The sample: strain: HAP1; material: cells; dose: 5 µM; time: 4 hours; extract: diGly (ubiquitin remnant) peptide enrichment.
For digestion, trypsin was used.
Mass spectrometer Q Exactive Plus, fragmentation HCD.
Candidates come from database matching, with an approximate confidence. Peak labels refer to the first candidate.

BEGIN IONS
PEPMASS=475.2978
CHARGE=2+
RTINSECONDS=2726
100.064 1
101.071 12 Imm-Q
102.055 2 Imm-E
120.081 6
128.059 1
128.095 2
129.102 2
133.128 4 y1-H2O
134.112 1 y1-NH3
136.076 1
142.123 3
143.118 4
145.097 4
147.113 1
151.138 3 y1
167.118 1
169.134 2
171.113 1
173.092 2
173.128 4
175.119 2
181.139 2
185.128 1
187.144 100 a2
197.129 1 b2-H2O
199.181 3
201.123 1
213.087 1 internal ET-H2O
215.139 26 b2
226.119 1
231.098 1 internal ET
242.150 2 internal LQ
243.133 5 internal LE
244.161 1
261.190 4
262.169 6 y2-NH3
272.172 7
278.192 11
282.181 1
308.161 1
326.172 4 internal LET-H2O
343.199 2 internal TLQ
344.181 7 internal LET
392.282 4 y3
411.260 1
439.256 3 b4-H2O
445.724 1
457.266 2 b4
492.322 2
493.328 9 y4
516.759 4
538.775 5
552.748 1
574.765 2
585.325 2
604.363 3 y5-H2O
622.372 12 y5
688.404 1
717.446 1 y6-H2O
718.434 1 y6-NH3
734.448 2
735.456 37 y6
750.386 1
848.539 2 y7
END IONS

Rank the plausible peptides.
1) TLLETLQK[+4.0251], 99%

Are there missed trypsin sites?
Zero missed sites.

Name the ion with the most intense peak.
The peak at m/z 187.144 is a2: the first 2 residues (TL), charge 1+, minus CO.